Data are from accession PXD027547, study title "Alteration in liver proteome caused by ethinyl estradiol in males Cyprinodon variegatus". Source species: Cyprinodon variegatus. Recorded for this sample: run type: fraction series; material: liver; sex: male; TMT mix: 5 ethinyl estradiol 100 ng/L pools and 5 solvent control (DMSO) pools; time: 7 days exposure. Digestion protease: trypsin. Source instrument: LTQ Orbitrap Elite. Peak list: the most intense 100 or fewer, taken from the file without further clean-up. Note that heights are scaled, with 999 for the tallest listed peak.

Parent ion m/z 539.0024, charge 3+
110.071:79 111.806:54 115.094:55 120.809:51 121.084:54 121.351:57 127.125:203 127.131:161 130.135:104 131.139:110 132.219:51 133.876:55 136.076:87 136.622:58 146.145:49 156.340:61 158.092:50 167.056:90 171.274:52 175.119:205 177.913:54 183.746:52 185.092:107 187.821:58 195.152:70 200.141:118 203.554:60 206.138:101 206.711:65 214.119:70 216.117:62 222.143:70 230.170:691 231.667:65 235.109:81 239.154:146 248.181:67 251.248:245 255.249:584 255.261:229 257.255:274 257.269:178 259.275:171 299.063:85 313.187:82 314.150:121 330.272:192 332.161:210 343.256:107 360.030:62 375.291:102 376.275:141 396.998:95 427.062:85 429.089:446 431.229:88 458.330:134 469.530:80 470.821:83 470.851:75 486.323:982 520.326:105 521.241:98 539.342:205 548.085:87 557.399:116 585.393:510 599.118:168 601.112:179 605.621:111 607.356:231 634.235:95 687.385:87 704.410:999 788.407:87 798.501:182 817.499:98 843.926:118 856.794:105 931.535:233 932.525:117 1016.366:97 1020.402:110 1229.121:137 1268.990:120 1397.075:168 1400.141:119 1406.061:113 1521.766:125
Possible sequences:
1. K(+229.16)QVVNIPSFVVR (98%)
Modifications: a TMT 6/10/11-plex tag on K1
Chemical formula: C72[13C]4H128N19[15N]O18
Calculated mass: 1613.9820 Da
Species: Cyprinodon variegatus
Observed mass: 1613.985 Da
Order not shown by the fragments: K1-Q2, F9-V11
Fragment matches:
175.119 → y1
520.326 → y4
607.356 → y5
704.410 → y6
817.499 → y7
931.535 → y8
486.323 → b2
585.393 → b3
798.501 → b5
158.092 → y1-NH3
687.385 → y6-NH3
330.272 → a1
458.330 → a2
557.399 → a3
313.187 → internal VVN
314.150 → internal PSF-H2O
332.161 → internal PSF
431.229 → internal PSFV
230.170 → tag ion
127.125 → reporter ion
127.131 → reporter ion
130.135 → reporter ion
131.139 → reporter ion